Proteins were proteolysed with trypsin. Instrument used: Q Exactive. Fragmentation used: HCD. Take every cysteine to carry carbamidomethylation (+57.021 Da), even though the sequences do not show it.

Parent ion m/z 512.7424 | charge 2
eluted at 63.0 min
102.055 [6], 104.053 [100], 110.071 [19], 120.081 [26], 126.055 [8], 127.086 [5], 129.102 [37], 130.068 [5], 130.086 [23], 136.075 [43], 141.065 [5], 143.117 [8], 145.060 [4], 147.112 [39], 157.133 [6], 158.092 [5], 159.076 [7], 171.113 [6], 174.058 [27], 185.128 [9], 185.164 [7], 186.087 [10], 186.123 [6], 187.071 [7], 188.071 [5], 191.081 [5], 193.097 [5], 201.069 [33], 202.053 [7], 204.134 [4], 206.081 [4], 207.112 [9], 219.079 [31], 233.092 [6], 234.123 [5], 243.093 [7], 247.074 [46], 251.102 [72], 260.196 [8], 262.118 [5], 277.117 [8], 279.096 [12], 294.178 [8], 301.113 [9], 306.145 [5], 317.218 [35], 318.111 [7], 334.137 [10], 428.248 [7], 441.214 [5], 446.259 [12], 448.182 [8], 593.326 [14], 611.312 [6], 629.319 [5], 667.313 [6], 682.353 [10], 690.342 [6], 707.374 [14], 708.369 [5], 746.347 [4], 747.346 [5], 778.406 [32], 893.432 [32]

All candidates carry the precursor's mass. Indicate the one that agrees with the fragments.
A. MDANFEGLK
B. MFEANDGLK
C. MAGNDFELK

Select A (MDANFEGLK). Matched b and y ion counts: 10 for A, 4 for B and 3 for C.

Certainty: very high, 99%
Assigned peaks: 102.055 E immonium; 104.053 M immonium; 120.081 F immonium; 129.102 y1-H2O+; 130.086 y1-NH3+; 143.117 internal GL-CO; 147.112 y1+; 158.092 internal AN-CO; 159.076 internal DA-CO; 171.113 internal GL; 186.087 internal AN; 187.071 internal DA; 219.079 a2+; 234.123 internal NF-CO; 247.074 b2+; 260.196 y2+; 262.118 internal NF; 277.117 internal FE; 301.113 internal DAN; 317.218 y3+; 318.111 b3+; 334.137 internal FEG; 428.248 y4-H2O+; 446.259 y4+; 448.182 internal DANF; 593.326 y5+; 690.342 y6-NH3+; 707.374 y6+; 778.406 y7+; 893.432 y8+